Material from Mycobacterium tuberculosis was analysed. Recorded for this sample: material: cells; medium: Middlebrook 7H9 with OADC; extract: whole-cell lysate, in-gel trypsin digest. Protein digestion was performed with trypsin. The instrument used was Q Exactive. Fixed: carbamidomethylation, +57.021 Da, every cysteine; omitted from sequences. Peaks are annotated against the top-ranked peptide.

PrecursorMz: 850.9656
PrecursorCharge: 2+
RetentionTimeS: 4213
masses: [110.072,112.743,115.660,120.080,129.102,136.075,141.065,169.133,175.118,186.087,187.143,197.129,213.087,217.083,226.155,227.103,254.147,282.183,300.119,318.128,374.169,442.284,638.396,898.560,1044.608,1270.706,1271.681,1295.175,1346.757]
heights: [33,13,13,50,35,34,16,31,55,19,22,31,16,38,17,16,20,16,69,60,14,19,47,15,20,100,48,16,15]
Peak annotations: y(1) = 175.118, y(9) = 1044.608, y(11) = 1270.706, b(2) = 217.083, b(3) = 318.128, b(3)-H2O = 300.119, internal-KP = 226.155, internal-PE = 227.103, internal-PEF = 374.169, imm. F = 120.080
Proposed peptide: SETIPEFLAALEKPR [fairly high]
Mods: none
Formula: C77H125N19O24
Calculated monoisotopic mass: 1699.9145 Da
Bonds covered: 5 of 14
Precursor neutral mass: 1699.917 Da
Order taken from the database: S1-E2, P5-E6, F7-P14